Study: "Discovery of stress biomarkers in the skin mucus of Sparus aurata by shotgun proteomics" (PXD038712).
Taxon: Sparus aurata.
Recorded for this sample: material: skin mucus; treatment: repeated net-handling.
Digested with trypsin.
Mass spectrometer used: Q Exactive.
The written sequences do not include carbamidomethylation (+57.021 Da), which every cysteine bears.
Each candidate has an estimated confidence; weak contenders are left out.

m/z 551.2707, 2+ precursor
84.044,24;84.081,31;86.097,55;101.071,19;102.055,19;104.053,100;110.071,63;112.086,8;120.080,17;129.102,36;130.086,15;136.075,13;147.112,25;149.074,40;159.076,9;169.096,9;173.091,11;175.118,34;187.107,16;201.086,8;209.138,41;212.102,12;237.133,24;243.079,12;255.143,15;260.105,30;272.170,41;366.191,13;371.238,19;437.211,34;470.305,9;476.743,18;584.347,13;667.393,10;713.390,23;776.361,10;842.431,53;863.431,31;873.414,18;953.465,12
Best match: MQEENVVPR, near certain
Modifications: none; Molecular formula: C45H76N14O16S; Calculated monoisotopic mass: 1100.5284 Da; Precursor mass error: -1.4 ppm; Bonds covered: 7 of 8; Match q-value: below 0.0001; Source protein: Leucine rich pentatricopeptide repeat containing (LRPPRC, A0A671YBL8); Taxon: Sparus aurata; Precursor neutral mass: 1100.527 Da; Order not shown by the fragments: M1-Q2
Fragment annotation: 84.044 is immonium E-H2O, 101.071 is immonium Q, 102.055 is immonium E, 104.053 is immonium M, 112.086 is immonium R-NH3, 175.118 is y1, 243.079 is b2-NH3, 255.143 is y2-NH3, 260.105 is b2, 272.170 is y2, 371.238 is y3, 470.305 is y4, 476.743 is y8-H2O(2+), 584.347 is y5, 713.390 is y6, 842.431 is y7, 953.465 is y8-NH3